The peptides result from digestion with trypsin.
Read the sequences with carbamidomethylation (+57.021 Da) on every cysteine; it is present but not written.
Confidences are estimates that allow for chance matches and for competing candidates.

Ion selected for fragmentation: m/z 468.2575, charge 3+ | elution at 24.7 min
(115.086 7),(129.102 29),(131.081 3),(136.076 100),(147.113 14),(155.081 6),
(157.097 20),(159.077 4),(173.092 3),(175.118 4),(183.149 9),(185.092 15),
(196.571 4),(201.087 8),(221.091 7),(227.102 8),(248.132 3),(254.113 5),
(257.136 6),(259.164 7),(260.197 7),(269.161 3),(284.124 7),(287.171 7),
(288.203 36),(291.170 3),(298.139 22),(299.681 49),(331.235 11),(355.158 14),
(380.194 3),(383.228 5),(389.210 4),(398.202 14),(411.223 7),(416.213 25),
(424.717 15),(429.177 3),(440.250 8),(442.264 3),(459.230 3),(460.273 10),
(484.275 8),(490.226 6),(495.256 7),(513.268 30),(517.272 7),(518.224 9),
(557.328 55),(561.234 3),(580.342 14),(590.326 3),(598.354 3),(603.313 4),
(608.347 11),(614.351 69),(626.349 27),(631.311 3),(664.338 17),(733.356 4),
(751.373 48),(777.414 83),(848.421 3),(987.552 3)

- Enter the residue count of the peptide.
  It contains 13 residues.

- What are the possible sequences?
  GTKEPIYGPEAIK [almost certain, 99%]

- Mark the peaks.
  129.10 is y1-H2O, 131.08 is a2, 136.08 is Imm-Y, 147.11 is y1, 155.08 is GP internal, 159.08 is b2, 173.09 is EA-CO internal, 201.09 is EA internal, 221.09 is YG internal, 227.10 is EP internal, 248.13 is b5-H2O^2, 257.14 is b5^2, 260.20 is y2, 269.16 is b3-H2O, 284.12 is GPE internal, 287.17 is b3, 298.14 is PEA internal, 331.24 is y3, 355.16 is GPEA internal, 389.21 is y7^2, 398.20 is b4-H2O, 411.22 is PEAI internal, 416.21 is b4, 442.26 is y4-H2O, 460.27 is y4, 495.26 is b5-H2O, 513.27 is b5, 557.33 is y5, 598.35 is a6, 608.35 is b6-H2O, 614.35 is y6, 626.35 is b6, 777.41 is y7, 987.55 is y9

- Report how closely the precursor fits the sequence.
  Expected m/z 468.2574; deviation +0.2 ppm.

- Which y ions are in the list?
  y1, y2, y3, y4, y5, y6, y7 and y9.

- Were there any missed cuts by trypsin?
  Yes, 1: after K3.